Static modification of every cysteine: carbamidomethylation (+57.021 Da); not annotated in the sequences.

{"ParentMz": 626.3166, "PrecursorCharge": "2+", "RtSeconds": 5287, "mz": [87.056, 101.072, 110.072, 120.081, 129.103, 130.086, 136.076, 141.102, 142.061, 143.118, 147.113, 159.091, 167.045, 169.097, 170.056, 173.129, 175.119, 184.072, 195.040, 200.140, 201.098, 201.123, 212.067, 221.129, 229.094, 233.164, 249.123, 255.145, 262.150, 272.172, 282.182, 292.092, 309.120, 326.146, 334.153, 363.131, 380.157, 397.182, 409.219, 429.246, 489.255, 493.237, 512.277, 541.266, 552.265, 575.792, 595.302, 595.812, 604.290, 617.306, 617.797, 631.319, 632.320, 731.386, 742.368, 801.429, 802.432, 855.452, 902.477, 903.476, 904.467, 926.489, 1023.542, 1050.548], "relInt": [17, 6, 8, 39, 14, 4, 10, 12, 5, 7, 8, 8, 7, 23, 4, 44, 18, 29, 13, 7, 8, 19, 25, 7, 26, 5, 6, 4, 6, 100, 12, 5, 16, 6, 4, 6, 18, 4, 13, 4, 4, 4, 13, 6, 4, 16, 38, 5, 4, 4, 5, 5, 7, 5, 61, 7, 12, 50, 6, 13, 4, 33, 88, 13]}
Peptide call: NNPALFWFSR
Probability: 99%
Could also be: none close
Monoisotopic mass: 1250.6196 Da
Mass error: -0.8 ppm
Bonds covered: 8 of 9
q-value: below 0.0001
Source protein: Inositol 1,4,5-trisphosphate-gated calcium channel ITPR2 (ITPR2, Q14571)
Location: 2215-2224
Taxon: Homo sapiens
Measured neutral mass: 1250.619 Da
Residues the ladder does not order: none
Fragment matches: a1 (87.056); immonium F (120.081); PA-CO internal (141.102); immonium W (159.091); PA internal (169.097); y1 (175.119); a2 (201.098); b2-NH3 (212.067); b2 (229.094); y2 (262.150); PAL internal (282.182); b3-NH3 (309.120); b3 (326.146); FW internal (334.153); b4-NH3 (380.157); b4 (397.182); y3 (409.219); b5-NH3 (493.237); y8 2+ (512.277); y4 (595.302); p-H2O 2+ (617.306); y5 (742.368); y6 (855.452); y7 (926.489); y8 (1023.542)

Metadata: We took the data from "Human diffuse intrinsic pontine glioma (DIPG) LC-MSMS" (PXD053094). This sample is of Homo sapiens origin. Whole-cell lysates of DIPG cells immunoprecipitated with anti-Flag affinity gel, eluates run on SDS-PAGE, Coomassie-stained bands excised, in-gel digested and analysed by LC-MS/MS on a Q Exactive HF; database search against human UniProt at 1% FDR. Recorded for this sample: material: anti-Flag immunoprecipitate from whole-cell lysate; extract: Flag affinity pull-down, SDS-PAGE gel bands. The protease here was trypsin. Instrument: Q Exactive HF, HCD.